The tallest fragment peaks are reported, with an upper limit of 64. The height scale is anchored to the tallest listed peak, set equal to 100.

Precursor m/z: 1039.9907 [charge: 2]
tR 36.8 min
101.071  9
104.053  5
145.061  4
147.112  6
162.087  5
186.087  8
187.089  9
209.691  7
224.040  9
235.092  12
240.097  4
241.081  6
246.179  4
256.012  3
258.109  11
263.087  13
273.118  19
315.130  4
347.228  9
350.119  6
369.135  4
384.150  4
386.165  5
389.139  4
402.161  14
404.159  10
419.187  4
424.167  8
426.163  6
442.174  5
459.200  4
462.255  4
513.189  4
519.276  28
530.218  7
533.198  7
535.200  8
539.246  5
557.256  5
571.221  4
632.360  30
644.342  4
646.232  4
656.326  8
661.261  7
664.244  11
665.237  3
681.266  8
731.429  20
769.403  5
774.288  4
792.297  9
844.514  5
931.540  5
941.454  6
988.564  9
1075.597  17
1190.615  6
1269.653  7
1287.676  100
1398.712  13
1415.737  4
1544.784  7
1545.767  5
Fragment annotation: 147.11 is y1, 246.18 is y2, 347.23 is y3, 462.26 is y4, 519.28 is y5, 632.36 is y6, 731.43 is y7, 844.51 is y8, 931.54 is y9, 988.56 is y10, 1075.60 is y11, 1190.62 is y12, 1287.68 is y13, 644.34 is y13 2+, 1415.74 is y14, 1544.78 is y15, 263.09 is b2, 350.12 is b3, 535.20 is b5, 664.24 is b6, 792.30 is b7, 1269.65 is y13-H2O, 1398.71 is y14-NH3, 646.23 is b6-H2O, 774.29 is b7-H2O, 235.09 is a2, 145.06 is int SG, 186.09 is int GQ, 240.10 is int QE-H2O, 258.11 is int QE, 273.12 is int SGQ, 315.13 is int GQE, 386.17 is int QEQ, 402.16 is int SGQE, 404.16 is int MSGQ, 557.26 is int PDSGSI, 101.07 is immonium Q, 104.05 is immonium M
Best hit: MMSGQEQPDSGSIVLGDTVK - 0.99
PTMs: none
Calculated monoisotopic mass: 2077.9660 Da
Share of listed intensity explained: 75%
Bonds covered: 17 of 19
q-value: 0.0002
Observed mass: 2077.967 Da

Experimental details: Proteins were proteolysed with trypsin. Acquired on Q Exactive HF.